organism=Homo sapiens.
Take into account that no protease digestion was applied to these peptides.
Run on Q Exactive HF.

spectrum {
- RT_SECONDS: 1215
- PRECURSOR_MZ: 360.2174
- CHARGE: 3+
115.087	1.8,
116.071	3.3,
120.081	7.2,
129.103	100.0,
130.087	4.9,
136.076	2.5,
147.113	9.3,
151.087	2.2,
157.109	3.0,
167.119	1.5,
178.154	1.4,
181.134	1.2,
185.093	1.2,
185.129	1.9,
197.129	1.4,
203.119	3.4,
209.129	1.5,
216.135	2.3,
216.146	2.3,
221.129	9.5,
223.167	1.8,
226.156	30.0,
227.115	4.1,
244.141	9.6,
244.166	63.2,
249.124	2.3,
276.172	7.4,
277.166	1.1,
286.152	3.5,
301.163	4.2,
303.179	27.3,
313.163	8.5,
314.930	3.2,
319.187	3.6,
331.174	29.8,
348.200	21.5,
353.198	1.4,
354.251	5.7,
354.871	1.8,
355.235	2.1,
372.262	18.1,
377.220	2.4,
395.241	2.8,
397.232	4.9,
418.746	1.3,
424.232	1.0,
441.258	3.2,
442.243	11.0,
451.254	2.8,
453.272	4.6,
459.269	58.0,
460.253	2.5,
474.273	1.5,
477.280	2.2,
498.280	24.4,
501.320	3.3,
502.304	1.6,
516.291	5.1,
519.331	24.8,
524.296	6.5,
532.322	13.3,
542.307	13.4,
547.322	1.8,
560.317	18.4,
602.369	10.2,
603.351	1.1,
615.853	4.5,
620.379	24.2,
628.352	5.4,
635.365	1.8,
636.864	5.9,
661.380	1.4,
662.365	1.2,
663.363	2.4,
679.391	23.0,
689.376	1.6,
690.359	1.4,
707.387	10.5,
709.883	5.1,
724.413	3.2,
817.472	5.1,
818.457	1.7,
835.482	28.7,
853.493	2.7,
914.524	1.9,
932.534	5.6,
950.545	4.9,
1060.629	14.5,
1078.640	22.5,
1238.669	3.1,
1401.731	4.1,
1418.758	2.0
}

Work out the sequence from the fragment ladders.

Given a precursor m/z of 360.2174 and a charge of 3+, the neutral mass equals 1077.630 Da.

Here is the y series, read from the C-terminus and starting from water plus a proton (19.018):
y1 147.113: +128.095 = K
y2 244.166: +97.053 = P
y3 372.262: +128.096 = K
y4 519.331: +147.069 = F
y5 620.379: +101.048 = T
Last y -> MH+ (whole peptide): 458.26 = an unassigned stretch

b ladder, starting at 1.007 for a proton, read from the N-terminus:
b2 244.141: +243.134 = a gap, perhaps D + K, or R + S
b3 331.174: +87.033 = S
b4 459.269: +128.095 = K
b5 560.317: +101.048 = T
b6 707.387: +147.070 = F
b7 835.482: +128.095 = K
b8 932.534: +97.052 = P
From: last b ion; to: whole peptide (MH+ - H2O); difference: 128.09 = K

Sequence with mass gaps: [gap 243.134]SKTFKPK.

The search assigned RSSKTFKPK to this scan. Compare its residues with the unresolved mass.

The gap of 243.134 is RS, calculated 243.133.
Total: 1077.629 Da calculated, 1077.630 Da from the precursor.

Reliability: 99%
Interpreted peaks:
120.081 → imm F
129.103 → y1-H2O
130.087 → y1-NH3
147.113 → y1
216.135 → internal-SK
216.146 → a2
221.129 → internal-TF-CO
226.156 → y2-H2O
227.115 → b2-NH3
244.141 → b2
244.166 → y2
249.124 → internal-TF
276.172 → internal-FK
303.179 → a3
313.163 → b3-H2O
331.174 → b3
354.251 → y3-H2O
355.235 → y3-NH3
372.262 → y3
377.220 → internal-KTF
441.258 → b4-H2O
442.243 → b4-NH3
459.269 → b4
474.273 → internal-TFKP
501.320 → y4-H2O
502.304 → y4-NH3
519.331 → y4
532.322 → a5
542.307 → b5-H2O
560.317 → b5
602.369 → y5-H2O
603.351 → y5-NH3
620.379 → y5
679.391 → a6
689.376 → b6-H2O
690.359 → b6-NH3
707.387 → b6
817.472 → b7-H2O
818.457 → b7-NH3
835.482 → b7
914.524 → b8-H2O
932.534 → b8
1078.640 → precursor